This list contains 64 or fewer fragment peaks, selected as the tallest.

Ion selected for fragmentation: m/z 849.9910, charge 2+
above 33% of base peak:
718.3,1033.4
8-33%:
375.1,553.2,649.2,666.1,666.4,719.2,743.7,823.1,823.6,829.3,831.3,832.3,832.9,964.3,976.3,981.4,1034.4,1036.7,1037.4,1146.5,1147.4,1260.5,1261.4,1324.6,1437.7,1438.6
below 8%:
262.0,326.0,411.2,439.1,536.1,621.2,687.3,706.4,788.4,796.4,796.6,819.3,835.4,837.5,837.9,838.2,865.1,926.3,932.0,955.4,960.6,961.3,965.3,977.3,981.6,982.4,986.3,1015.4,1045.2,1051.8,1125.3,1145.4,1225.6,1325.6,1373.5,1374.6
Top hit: VLLINLGEEPFVISR - secure
Modifications: none
Formula: C79H131N19O22
Calculated monoisotopic mass: 1697.9716 Da
Precursor error: -2.4 ppm
Bond coverage: 11 of 14
Observed mass: 1697.967 Da
Order not fixed by the main ion series: V1-L2, S14-R15
Interpreted peaks: 262.0 y2; 375.1 y3; 621.2 y5; 718.3 y6; 976.3 y8; 1033.4 y9; 1146.5 y10; 1260.5 y11; 1373.5 y12; 687.3 y12 2+; 743.7 y13 2+; 326.0 b3; 439.1 b4; 553.2 b5; 666.4 b6; 981.4 b9; 1225.6 b11; 1324.6 b12; 1437.7 b13; 829.3 y7-H2O; 1015.4 y9-H2O; 536.1 b5-NH3; 649.2 b6-NH3; 706.4 b7-NH3; 835.4 b8-NH3; 964.3 b9-NH3; 411.2 a4; 719.2 y6 M+1; 965.3 b9-NH3 M+1; 977.3 y8 M+1; 1034.4 y9 M+1; 1147.4 y10 M+1; 1261.4 y11 M+1; 1325.6 b12 M+1; 1374.6 y12 M+1; 1438.6 b13 M+1

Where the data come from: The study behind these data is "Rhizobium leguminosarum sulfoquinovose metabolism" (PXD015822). Sample: Rhizobium cf. leguminosarum. enzyme=trypsin. Run on LTQ Orbitrap Elite, fragmented with CID. MS2 resolution: low (0.5 m/z tolerance).